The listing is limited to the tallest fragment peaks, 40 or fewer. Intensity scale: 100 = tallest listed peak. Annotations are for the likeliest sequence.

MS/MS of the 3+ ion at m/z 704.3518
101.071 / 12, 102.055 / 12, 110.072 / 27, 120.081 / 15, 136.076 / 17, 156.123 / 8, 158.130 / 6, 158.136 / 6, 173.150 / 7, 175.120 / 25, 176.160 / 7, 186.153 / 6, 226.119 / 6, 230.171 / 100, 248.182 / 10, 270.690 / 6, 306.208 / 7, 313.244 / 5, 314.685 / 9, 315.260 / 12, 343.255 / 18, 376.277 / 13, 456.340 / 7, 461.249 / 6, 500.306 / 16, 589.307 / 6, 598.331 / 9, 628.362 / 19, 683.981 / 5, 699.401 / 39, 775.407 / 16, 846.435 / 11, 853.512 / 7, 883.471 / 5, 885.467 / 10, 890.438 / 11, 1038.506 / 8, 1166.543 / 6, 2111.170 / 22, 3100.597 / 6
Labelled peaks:
175.120 → y1
461.249 → y4
589.307 → y5
775.407 → y7
890.438 → y8
1166.543 → y10
500.306 → b3
628.362 → b4
699.401 → b5
846.435 → b6
101.071 → Q immonium
102.055 → E immonium
120.081 → F immonium
230.171 → cleaved tag
Assignment: [TMT6plex]-NGVQAM[Oxidation]VEFDSVQSAQR
Conf.: 0.99
Not ruled out: none
Calculated mass: 2110.0316 Da; Intensity explained: 54%; Bond coverage: 10 of 16; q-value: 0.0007; From protein: Heterogeneous nuclear ribonucleoprotein L (HNRNPL, P14866); Position in protein: 230-246; Organism: Homo sapiens; Order taken from the database: N1-V3, E8-F9, S11-V12, S14-Q16

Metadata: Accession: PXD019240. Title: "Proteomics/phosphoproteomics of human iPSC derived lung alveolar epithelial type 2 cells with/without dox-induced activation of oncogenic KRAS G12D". Species sampled: Homo sapiens. Conditions of this sample: strain: iPSC line with NKX2-1 GFP and SFTPC tdTomato reporters; material: iPSC-derived alveolar epithelial type 2 cells; genotype: doxycycline-inducible KRAS G12D in AAVS1; extract: whole proteome; tmt mix: doxycycline vs vehicle. Enzyme: trypsin. The peptides were measured on Q Exactive HF-X. Processing: isotope clusters collapsed and converted to charge 1; other peaks left as measured.